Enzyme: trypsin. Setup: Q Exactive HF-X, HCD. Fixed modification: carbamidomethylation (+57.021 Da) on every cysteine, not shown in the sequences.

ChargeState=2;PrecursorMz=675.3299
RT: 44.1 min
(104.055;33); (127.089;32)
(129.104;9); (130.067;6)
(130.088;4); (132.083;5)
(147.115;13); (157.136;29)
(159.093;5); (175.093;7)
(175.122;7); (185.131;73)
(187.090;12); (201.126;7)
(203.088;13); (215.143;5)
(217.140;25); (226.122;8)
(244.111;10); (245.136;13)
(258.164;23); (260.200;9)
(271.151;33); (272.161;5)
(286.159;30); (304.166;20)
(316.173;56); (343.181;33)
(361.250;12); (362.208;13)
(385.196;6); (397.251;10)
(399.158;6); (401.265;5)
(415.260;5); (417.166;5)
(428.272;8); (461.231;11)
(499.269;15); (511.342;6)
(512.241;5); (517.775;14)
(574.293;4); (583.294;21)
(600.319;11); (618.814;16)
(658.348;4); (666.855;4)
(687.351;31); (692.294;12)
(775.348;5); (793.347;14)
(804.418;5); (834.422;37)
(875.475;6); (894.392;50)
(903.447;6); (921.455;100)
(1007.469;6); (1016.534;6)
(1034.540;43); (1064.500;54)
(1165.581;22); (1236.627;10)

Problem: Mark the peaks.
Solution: y1 +R at 175.122, y2 +E at 304.166, y6 at 692.294, y7 +T at 793.347, y8 +T at 894.392, y9 +I at 1007.469, y10 +G at 1064.500, b2 +VW at 286.159, b3 +G at 343.181, a2 at 258.164, W immonium at 159.093

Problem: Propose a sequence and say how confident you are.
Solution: VWGITTGTDDER - 99%
Further peaks fit a co-eluting peptide: IAMLSFSTHGSAK (2+), giving y1 at 147.115, b2 at 185.131, b3 at 316.173, y4 at 362.208, y5 at 499.269, y6 at 600.319, y7 at 687.351, y8 at 834.422, y9 at 921.455, y10 at 1034.540, y11 at 1165.581, y12 at 1236.627